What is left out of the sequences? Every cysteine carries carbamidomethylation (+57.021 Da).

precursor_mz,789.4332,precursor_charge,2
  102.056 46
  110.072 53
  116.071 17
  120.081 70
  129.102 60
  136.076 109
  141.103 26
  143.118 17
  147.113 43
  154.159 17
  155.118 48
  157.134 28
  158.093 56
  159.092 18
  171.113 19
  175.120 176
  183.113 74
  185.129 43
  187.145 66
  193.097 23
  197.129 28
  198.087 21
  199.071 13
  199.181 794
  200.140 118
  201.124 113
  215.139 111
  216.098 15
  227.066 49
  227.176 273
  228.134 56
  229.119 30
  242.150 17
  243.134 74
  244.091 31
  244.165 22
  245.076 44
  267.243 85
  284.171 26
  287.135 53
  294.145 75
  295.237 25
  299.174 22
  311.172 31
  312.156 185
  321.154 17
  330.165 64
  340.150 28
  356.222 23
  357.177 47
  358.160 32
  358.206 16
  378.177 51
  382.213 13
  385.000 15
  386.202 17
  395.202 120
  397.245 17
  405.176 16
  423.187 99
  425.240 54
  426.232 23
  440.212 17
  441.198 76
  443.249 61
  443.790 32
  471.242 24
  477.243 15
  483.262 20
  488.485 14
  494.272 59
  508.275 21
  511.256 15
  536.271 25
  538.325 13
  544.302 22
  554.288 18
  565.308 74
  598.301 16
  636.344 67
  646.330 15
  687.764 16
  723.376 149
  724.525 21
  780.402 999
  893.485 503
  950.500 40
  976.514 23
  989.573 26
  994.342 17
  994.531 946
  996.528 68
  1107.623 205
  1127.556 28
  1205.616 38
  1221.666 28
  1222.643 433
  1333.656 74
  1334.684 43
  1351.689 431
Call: LIEN(+0.98)LTLGSAAVGYR (confidence 99%)
PTMs: deamidation on N4; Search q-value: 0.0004
Annotation: Imm-E (102.06), Imm-Y (136.08), int(LG-28) (143.12), y1-17 (158.09), int(LG) (171.11), y1 (175.12), int(LT-28) (187.15), int(LT-18) (197.13), int(GSA-18) (198.09), a2 (199.18), int(N(+0.98)L-28) (201.12), int(LT) (215.14), int(GSA) (216.10), int(EN(+0.98)-18) (227.07), b2 (227.18), int(AVG) (228.13), int(N(+0.98)L) (229.12), int(AAV) (242.15), int(IE) (243.13), int(EN(+0.98)) (245.08), int(GSAA) (287.14), int(AAVG) (299.17), int(N(+0.98)LT-18) (312.16), y2-17 (321.15), int(N(+0.98)LT) (330.17), int(IEN(+0.98)-18) (340.15), b3 (356.22), int(IEN(+0.98)) (358.16), y3-17 (378.18), y3 (395.20), a4 (443.25), b4 (471.24), y4-17 (477.24), y4 (494.27), y5 (565.31), y6 (636.34), y7 (723.38), y8 (780.40), y9 (893.49), y10-18 (976.51), y10 (994.53), b10-17 (996.53), y11 (1107.62), y12-17 (1205.62), y12 (1222.64), y13-18 (1333.66), y13 (1351.69)

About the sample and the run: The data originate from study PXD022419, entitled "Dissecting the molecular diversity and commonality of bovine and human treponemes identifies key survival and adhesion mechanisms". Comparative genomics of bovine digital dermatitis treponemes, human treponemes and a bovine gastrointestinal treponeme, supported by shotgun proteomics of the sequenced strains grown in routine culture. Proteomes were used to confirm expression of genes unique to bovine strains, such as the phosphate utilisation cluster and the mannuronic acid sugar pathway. The sample: material: cell pellet. Proteins were cut into peptides with trypsin. The spectra were recorded on Q Exactive.